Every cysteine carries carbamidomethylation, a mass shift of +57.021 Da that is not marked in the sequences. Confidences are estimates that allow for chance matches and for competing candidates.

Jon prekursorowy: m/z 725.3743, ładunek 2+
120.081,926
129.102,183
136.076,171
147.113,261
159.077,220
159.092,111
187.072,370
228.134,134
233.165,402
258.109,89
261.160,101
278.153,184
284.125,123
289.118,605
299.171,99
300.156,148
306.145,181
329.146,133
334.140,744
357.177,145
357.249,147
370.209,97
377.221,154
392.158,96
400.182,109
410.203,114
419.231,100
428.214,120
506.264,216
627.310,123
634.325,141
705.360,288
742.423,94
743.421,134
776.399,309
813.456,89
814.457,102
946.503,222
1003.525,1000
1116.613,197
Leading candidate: N(deam)AFIGGLAAQEVMK
How sure: 0.99
Formula: C64H104N16O20S
Monoisotopic mass: 1448.7334 Da
Precursor error: +0.5 ppm
Share of listed intensity explained: 75%
Source protein: Ubiquitin-like modifier-activating enzyme 1 (UBA1, P22314)
Position in protein: 398-411
Measured neutral mass: 1448.734 Da
Fragment assignments: F immonium at 120.081; y1-H2O at 129.102; y1 at 147.113; a2 at 159.077; b2 at 187.072; int. IGG at 228.134; int. FI-CO at 233.165; int. QE at 258.109; int. FI at 261.160; y2 at 278.153; int. GGLA at 299.171; a3 at 306.145; int. AQE at 329.146; b3 at 334.140; int. QEV at 357.177; y3 at 377.221; int. AAQE at 400.182; int. AQEV at 428.214; y4 at 506.264; y5 at 634.325; y6 at 705.360; y7 at 776.399; y9 at 946.503; y10 at 1003.525; y11 at 1116.613

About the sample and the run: The analysed material came from Homo sapiens. Experimental condition: clinical group: histologically normal; time: adult; material: monocytes; extract: basic reversed-phase peptide fractionation; method: basic reversed-phase fractionation, LTQ Orbitrap Elite; fraction: 27. Fragmentation: HCD.